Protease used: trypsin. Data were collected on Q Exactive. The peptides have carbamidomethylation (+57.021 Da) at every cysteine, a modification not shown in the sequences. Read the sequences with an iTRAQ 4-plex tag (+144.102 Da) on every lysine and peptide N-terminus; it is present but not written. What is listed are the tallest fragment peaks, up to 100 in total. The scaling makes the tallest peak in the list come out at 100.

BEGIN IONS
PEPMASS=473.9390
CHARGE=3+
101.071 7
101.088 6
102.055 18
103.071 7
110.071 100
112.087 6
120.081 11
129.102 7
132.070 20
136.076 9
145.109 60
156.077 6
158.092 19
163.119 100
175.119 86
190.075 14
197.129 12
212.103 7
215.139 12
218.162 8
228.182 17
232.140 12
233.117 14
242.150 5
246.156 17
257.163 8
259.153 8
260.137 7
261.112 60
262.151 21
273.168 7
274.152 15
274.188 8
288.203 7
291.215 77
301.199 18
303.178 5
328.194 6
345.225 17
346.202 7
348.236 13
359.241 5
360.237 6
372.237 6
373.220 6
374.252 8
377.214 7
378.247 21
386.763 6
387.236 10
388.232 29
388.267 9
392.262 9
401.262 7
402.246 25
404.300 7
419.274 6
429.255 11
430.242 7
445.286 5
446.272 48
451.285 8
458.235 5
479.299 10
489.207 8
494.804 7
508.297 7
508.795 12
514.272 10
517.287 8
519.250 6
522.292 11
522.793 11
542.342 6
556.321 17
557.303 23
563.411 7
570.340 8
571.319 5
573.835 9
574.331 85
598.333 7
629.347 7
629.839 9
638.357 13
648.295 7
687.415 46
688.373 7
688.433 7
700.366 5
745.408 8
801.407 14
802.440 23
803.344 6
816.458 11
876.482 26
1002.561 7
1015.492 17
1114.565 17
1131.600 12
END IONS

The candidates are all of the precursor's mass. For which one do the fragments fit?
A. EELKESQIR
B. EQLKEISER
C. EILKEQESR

Answer: C
Compare the matched b and y ions: 4 for A, 3 for B and 10 for C.

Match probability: 0.99
Labelled peaks: [(101.071, "immonium Q"), (102.055, "immonium E"), (112.087, "immonium R-NH3"), (145.109, "cleaved tag"), (158.092, "y1-NH3"), (175.119, "y1"), (246.156, "a1"), (262.151, "y2"), (274.152, "b1"), (359.241, "a2"), (378.247, "b4-NH3 2+"), (386.763, "b4 2+"), (387.236, "b2"), (451.285, "b5 2+"), (517.287, "y7 2+"), (519.250, "y4"), (571.319, "b7-NH3 2+"), (573.835, "y8 2+"), (648.295, "y5")]